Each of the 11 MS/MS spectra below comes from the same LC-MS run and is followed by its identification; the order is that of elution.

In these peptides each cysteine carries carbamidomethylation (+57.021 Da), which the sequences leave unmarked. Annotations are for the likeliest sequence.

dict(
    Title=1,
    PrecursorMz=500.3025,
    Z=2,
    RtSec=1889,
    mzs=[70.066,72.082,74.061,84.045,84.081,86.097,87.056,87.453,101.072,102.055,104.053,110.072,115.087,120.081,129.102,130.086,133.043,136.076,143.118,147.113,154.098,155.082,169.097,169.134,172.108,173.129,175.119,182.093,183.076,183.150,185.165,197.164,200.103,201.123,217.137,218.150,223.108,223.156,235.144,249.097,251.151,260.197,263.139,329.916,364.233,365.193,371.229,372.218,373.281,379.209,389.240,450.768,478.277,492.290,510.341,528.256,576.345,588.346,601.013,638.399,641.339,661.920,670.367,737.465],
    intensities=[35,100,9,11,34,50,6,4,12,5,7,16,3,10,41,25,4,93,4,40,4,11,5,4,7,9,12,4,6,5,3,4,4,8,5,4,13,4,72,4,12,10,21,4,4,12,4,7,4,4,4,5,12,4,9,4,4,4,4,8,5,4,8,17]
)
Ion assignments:
y1 +K 147.113
y2 +I 260.197
y3 +L 373.281
y4 +H 510.341
y5 +Q 638.399
y6 +V 737.465
y7++ +Y 450.768
b2 +VY 263.139
y1-H2O 129.102
y1-NH3 130.086
a2 235.144
internal-HL-CO 223.156
internal-HL 251.151
internal-HLI 364.233
internal-VQH 365.193
internal-QHL 379.209
internal-VQHL 478.277
internal-QHLI 492.290
internal-YVQH 528.256
immonium V 72.082
immonium Q-NH3 84.045
immonium K-NH3 84.081
immonium L/I 86.097
immonium Q 101.072
immonium H 110.072
immonium Y 136.076
Peptide matches: {"VYVQHLIK": "confident"}
Mass error: -0.9 ppm; Cleavages seen: 7 of 7

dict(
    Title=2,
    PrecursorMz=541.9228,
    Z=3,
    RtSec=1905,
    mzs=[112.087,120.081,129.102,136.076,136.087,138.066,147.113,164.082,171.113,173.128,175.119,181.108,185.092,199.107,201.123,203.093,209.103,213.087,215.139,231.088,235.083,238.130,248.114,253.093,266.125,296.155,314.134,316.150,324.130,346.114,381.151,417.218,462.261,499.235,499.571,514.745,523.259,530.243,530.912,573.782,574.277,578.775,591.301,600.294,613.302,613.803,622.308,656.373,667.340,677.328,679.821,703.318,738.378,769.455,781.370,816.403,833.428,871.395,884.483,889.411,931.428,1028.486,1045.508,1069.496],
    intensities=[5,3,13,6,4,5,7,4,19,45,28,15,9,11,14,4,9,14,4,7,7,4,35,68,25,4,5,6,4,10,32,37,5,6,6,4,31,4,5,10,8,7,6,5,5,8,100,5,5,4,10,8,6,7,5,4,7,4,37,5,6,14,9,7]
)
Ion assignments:
y1 +R 175.119
y3 +MR 462.261
y4 +E 591.301
y4++ 296.155
y6 +LE 833.428
y6++ 417.218
y8 +PD 1045.508
y8++ 523.259
y9++ +T 573.782
y10++ +P 622.308
y11++ +D 679.821
y12+++ +H 499.235
b3 +GAH 266.125
b4 +D 381.151
y4-NH3 574.277
y5-NH3 703.318
y6-NH3 816.403
y7-NH3 931.428
y8-NH3 1028.486
y8-NH3++ 514.745
y10-H2O++ 613.302
b3-H2O 248.114
a3 238.130
internal-PT-CO 171.113
internal-AH-CO 181.108
internal-DP-CO 185.092
internal-PT 199.107
internal-AH 209.103
internal-DP 213.087
internal-HD 253.093
internal-DPT 314.134
internal-AHD 324.130
immonium R-NH3 112.087
y12+++ M+1 499.571
y10-H2O++ M+1 613.803
Peptide matches: {"GAHDPTPDLEEMRR": "confident"}
Mass error: -0.3 ppm; Cleavages seen: 9 of 13
Probable co-eluting peptide: TVDLSTHLAK (2+), giving y1 147.113, b2 201.123, b3 316.150, y6 656.373, y7 769.455, y8 884.483

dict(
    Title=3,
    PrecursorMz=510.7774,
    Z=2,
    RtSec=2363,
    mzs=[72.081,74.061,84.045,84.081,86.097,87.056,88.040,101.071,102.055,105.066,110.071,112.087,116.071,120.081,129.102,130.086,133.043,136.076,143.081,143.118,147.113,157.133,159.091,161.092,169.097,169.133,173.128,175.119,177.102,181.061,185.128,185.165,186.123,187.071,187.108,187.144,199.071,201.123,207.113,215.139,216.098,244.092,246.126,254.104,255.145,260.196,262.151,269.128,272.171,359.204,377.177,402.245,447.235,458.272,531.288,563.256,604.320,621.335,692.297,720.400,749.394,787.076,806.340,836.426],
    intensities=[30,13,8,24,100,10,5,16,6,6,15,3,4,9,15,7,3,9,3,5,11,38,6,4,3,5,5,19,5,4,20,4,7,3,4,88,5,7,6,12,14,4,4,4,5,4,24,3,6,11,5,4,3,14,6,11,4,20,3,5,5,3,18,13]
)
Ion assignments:
y1 +R 175.119
y2 +P 272.171
y3 +S 359.204
y4 +V 458.272
y5 +Y 621.335
y7 +SQ 836.426
b2 +AL 185.128
y2-NH3 255.145
a2 157.133
immonium V 72.081
immonium Q-NH3 84.045
immonium L/I 86.097
immonium Q 101.071
immonium R-NH3 112.087
immonium Y 136.076
Peptide matches: {"ALSQYVSPR": "confident"}
Mass error: +0.2 ppm; Cleavages seen: 6 of 8
Probable co-eluting peptide: TLNEWDSR (2+), giving b2 215.139, y2 262.151, y3 377.177, y4 563.256, y5 692.297, y6 806.340

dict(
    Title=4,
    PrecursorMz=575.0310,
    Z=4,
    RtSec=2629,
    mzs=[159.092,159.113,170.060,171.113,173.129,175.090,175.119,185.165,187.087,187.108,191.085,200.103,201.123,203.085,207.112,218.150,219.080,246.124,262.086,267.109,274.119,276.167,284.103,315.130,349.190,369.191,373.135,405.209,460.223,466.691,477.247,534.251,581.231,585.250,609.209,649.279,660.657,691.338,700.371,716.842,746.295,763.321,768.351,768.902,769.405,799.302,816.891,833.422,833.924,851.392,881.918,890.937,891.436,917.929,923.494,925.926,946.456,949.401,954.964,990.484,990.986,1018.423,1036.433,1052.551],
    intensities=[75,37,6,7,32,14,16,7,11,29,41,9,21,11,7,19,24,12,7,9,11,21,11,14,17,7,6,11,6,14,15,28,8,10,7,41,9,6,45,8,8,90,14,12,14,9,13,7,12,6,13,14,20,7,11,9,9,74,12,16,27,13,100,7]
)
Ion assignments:
y2 +AK 218.150
y3 +M 349.190
y4 +Q 477.247
y12++ 700.371
y13++ +H 768.902
y14++ +E 833.422
y15++ +D 890.937
y16++ +Q 954.964
y17++ +A 990.484
y17+++ 660.657
b2 +VS 187.108
y2-NH3 201.123
y4-NH3 460.223
y16-NH3++ 946.456
a2 159.113
internal-AQD 315.130
internal-QDE 373.135
y13++ M+1 769.405
y14++ M+1 833.924
y15++ M+1 891.436
y17++ M+1 990.986
Peptide matches: {"VSMAQDEHPRPQTTLEQMAK": "confident"}
Mass error: +0.4 ppm; Cleavages seen: 10 of 19

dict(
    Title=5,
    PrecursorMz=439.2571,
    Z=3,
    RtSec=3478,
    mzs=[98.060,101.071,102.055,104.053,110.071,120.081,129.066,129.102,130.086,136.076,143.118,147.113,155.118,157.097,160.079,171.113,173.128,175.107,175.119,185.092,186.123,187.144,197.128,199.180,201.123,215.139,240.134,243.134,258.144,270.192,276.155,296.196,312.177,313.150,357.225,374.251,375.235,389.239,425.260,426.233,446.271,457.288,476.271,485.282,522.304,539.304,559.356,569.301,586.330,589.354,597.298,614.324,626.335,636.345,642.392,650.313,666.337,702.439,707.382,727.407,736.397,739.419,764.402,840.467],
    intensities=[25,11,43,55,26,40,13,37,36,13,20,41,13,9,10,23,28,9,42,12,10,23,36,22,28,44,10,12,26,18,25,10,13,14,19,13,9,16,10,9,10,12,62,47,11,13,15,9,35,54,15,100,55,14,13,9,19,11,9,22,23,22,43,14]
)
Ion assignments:
y1 +K 147.113
y2 +E 276.155
y3 +L 389.239
y4 +S 476.271
y5 +L 589.354
y6 +L 702.439
b2 +RI 270.192
b3 +S 357.225
b4 +Q 485.282
b5 +E 614.324
b6 +L 727.407
y1-H2O 129.102
y1-NH3 130.086
y2-H2O 258.144
b5-NH3 597.298
a4 457.288
a5 586.330
immonium Q 101.071
immonium E 102.055
Peptide matches: {"RISQELLSLEK": "confident"}
Mass error: -0.9 ppm; Cleavages seen: 9 of 10

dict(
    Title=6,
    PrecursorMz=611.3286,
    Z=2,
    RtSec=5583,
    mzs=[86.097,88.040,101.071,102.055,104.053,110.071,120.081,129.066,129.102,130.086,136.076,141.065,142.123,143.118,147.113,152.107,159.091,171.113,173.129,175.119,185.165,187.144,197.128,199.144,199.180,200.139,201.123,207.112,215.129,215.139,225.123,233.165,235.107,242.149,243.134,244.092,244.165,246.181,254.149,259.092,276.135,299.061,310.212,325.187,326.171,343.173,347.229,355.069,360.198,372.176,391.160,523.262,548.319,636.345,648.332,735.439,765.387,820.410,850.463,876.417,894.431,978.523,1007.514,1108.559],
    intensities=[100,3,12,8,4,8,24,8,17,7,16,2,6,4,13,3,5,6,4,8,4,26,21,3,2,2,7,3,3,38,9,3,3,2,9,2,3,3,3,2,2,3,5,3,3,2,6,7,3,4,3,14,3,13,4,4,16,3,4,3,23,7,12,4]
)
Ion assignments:
y1 +R 175.119
y3 +NA 360.198
y4 +Y 523.262
y5 +L 636.345
y6 +E 765.387
y7 +E 894.431
y8 +I 1007.514
y9 +T 1108.559
b2 +IT 215.139
y3-NH3 343.173
y7-H2O 876.417
b2-H2O 197.128
b3-H2O 310.212
a2 187.144
internal-IE-H2O 225.123
internal-IE 243.134
internal-EE 259.092
internal-IEE 372.176
immonium L/I 86.097
immonium E 102.055
immonium Y 136.076
Peptide matches: {"ITIEELYNAR": "confident"}
Mass error: +2.1 ppm; Cleavages seen: 8 of 9

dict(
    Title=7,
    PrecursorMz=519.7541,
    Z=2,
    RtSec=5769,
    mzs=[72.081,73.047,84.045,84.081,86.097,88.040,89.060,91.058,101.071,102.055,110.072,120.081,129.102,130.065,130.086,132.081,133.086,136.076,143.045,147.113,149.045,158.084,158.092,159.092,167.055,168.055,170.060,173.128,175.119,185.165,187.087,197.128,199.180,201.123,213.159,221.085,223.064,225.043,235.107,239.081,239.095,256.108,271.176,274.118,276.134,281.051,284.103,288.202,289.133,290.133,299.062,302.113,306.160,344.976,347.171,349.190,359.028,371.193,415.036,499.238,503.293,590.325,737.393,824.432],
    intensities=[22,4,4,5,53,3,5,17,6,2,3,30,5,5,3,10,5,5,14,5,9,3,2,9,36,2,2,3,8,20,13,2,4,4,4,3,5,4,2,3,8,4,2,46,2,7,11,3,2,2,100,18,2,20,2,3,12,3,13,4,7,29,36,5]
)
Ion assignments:
y1 +R 175.119
y2 +L 288.202
y4 +SQ 503.293
y5 +S 590.325
y6 +F 737.393
b2 +DW 302.113
y1-NH3 158.092
y2-NH3 271.176
b2-H2O 284.103
a1 88.040
a2 274.118
immonium Q-NH3 84.045
immonium L/I 86.097
immonium Q 101.071
immonium F 120.081
immonium W 159.092
Peptide matches: {"DWFSSQLR": "confident"}
Mass error: +0.6 ppm; Cleavages seen: 5 of 7

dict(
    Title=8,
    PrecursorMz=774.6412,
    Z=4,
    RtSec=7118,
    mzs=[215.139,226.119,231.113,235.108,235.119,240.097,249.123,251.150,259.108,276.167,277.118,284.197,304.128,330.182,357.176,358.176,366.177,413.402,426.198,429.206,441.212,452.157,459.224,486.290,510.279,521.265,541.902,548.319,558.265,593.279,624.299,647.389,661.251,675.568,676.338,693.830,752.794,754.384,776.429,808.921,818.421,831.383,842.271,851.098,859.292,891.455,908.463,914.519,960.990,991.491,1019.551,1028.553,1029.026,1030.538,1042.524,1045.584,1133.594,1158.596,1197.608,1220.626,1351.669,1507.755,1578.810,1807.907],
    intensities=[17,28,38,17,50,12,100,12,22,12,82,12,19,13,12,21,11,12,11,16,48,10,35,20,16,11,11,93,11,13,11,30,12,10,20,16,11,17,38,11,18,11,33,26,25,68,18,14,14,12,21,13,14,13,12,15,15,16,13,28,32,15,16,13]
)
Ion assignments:
y4 548.319
y5 +V 647.389
y6 +E 776.429
y7 +D 891.455
y8 +K 1019.551
y8++ 510.279
y9 +N 1133.594
y10 +S 1220.626
y11 +M 1351.669
y11++ 676.338
y13 +GV 1507.755
y13++ 754.384
y18++ 1029.026
b2 +EF 277.118
b2-H2O 259.108
b3-H2O 358.176
b4-H2O 459.224
b12-H2O++ 693.830
a2 249.123
internal-PH 235.119
internal-HL 251.150
internal-DIAG 357.176
internal-HLD 366.177
Peptide matches: {"EFVTAPHWAHLDIAGVMSNKDEVPYLR": "fairly confident"}
Mass error: +0.7 ppm; Cleavages seen: 11 of 26

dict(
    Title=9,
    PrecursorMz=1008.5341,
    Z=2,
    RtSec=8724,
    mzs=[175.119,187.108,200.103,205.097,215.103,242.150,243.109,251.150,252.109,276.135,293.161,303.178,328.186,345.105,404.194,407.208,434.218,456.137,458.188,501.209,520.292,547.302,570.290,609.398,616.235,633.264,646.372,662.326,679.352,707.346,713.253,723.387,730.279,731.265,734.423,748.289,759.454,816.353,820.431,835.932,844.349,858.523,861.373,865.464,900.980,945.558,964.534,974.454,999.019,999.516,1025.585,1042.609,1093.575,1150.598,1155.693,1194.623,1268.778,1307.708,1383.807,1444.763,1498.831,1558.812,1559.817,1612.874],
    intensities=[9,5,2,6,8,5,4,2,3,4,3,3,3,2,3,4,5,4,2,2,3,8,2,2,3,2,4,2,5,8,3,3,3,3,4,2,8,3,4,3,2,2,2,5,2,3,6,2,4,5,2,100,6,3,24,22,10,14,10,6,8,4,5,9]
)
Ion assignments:
y1 +R 175.119
y2 +Q 303.178
y3 +M 434.218
y4 +L 547.302
y5 +V 646.372
y6 +L 759.454
y7 +V 858.523
y8 +S 945.558
y9 +P 1042.609
y10 +L 1155.693
y11 +L 1268.778
y12 +D 1383.807
y13 +D 1498.831
y14 +N 1612.874
b2 +FG 205.097
b3 +A 276.135
b4 +Q 404.194
b6 +ND 633.264
b7 +D 748.289
b8 +L 861.373
b9 +L 974.454
y9-NH3 1025.585
b5-NH3 501.209
b6-NH3 616.235
b7-H2O 730.279
b7-NH3 731.265
b8-NH3 844.349
internal-SV 187.108
internal-AQ 200.103
internal-QN 243.109
internal-NDD 345.105
internal-NDDL 458.188
internal-PSVLVL 609.398
Peptide matches: {"FGAQNDDLLPSVLVLMQR": "confident"}
Mass error: +1.3 ppm; Cleavages seen: 16 of 17

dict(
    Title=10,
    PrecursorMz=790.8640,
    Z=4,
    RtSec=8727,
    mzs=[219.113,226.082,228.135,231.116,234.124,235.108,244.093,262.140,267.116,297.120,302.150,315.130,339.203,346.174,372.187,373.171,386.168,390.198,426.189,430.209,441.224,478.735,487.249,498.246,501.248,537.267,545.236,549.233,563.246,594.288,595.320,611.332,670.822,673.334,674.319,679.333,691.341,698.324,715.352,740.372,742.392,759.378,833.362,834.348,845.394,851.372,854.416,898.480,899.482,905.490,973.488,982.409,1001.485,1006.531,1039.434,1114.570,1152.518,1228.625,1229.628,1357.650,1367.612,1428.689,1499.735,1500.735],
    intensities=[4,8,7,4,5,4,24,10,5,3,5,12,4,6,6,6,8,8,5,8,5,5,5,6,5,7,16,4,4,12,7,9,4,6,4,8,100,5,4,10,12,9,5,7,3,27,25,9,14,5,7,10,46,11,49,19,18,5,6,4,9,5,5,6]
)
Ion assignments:
y2 +DK 262.140
y3 +Q 390.198
y4 +F 537.267
y5 +G 594.288
y6 +P 691.341
y6++ 346.174
y7 +C 851.372
y7++ 426.189
y8 +M 982.409
y9 +G 1039.434
y10 +L 1152.518
y12 +SQ 1367.612
b4 441.224
b5 +G 498.246
b6 +I 611.332
b7 +E 740.372
b8 +N 854.416
b9 +F 1001.485
b9++ 501.248
b10 +I 1114.570
b12 +NE 1357.650
b12++ 679.333
b13 +A 1428.689
b14 +A 1499.735
y3-H2O 372.187
y3-NH3 373.171
y6-H2O 673.334
y6-NH3 674.319
y7-H2O 833.362
y7-NH3 834.348
b12-NH3++ 670.822
a9 973.488
internal-EN-H2O 226.082
internal-IN 228.135
internal-AY 235.108
internal-EN 244.093
internal-NEA-H2O 297.120
internal-PGF 302.150
internal-NEA 315.130
internal-NEAA 386.168
internal-QLGM 430.209
internal-PGFQD 545.236
b14 M+1 1500.735
Peptide matches: {"GVFHGIENFINEAAYMSQLGMCPGFQDK": "confident"}
Mass error: +0.5 ppm; Cleavages seen: 20 of 27

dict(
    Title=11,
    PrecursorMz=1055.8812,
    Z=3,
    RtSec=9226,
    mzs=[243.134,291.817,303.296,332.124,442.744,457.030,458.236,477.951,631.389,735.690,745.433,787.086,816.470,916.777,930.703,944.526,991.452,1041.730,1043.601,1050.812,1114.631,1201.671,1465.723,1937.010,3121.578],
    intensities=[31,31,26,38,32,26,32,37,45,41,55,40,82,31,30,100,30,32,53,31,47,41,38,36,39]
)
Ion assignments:
y5 631.389
y6 +N 745.433
y7 +A 816.470
y8 +Q 944.526
y9 +V 1043.601
y10 +A 1114.631
y11 +S 1201.671
b8 991.452
internal-IE 243.134
internal-NPFV 458.236
Peptide matches: {"ILQDYGDWVVFDSIIEASAVQANPFVLR": "fairly confident"}
Mass error: +1.1 ppm; Cleavages seen: 8 of 27

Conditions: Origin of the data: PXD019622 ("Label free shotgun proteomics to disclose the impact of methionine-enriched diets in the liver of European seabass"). Sample origin: Dicentrarchus labrax. Experimental condition: material: liver; time: 85 days of feeding. The proteins underwent trypsin digestion. Spectra were acquired on Q Exactive.